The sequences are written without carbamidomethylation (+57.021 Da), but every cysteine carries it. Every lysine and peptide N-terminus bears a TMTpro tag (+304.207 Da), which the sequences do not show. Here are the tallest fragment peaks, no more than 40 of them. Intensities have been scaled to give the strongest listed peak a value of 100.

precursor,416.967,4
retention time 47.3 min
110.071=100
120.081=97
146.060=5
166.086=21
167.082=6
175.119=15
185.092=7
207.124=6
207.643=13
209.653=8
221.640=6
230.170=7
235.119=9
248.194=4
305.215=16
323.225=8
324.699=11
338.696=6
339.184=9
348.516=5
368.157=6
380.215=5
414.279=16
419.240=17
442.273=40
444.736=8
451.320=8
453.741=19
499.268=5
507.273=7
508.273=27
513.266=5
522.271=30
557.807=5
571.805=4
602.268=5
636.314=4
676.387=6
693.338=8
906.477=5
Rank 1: HPHTEHVQQTF (prob. 0.98)
Modifications: only the fixed ones | Formula: C68[13C]7H110N20[15N]2O21 | Monoisotopic mass: 1663.8391 Da | Explained intensity: 71% | Bond coverage: 6 of 10 | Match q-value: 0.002 | Protein match: Heat shock protein beta-7 (HSPB7, Q9UBY9) | Organism: Homo sapiens | Observed mass: 1663.839 Da | Cleavage: one end was not made by the enzyme
Peak identities:
110.071=100 = immonium H
120.081=97 = immonium F
146.060=5 = n/a
166.086=21 = y1
167.082=6 = n/a
175.119=15 = n/a
185.092=7 = n/a
207.124=6 = int(PH-28)
207.643=13 = n/a
209.653=8 = n/a
221.640=6 = b1^2
230.170=7 = n/a
235.119=9 = int(PH)
248.194=4 = n/a
305.215=16 = tag ion
323.225=8 = n/a
324.699=11 = n/a
338.696=6 = b3^2
339.184=9 = n/a
348.516=5 = b6^3
368.157=6 = int(HTE)
380.215=5 = b4-18^2
414.279=16 = a1
419.240=17 = n/a
442.273=40 = b1
444.736=8 = b5-18^2
451.320=8 = n/a
453.741=19 = b5^2
499.268=5 = n/a
507.273=7 = n/a
508.273=27 = n/a
513.266=5 = b6-18^2
522.271=30 = b6^2
557.807=5 = n/a
571.805=4 = b7^2
602.268=5 = int(PHTEH)
636.314=4 = n/a
676.387=6 = b3
693.338=8 = n/a
906.477=5 = b5

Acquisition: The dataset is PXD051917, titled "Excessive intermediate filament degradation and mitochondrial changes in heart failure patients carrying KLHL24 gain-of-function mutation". Sample origin: Homo sapiens. enzyme=trypsin. MS2 spectra: HCD, acquired on Orbitrap Exploris 480.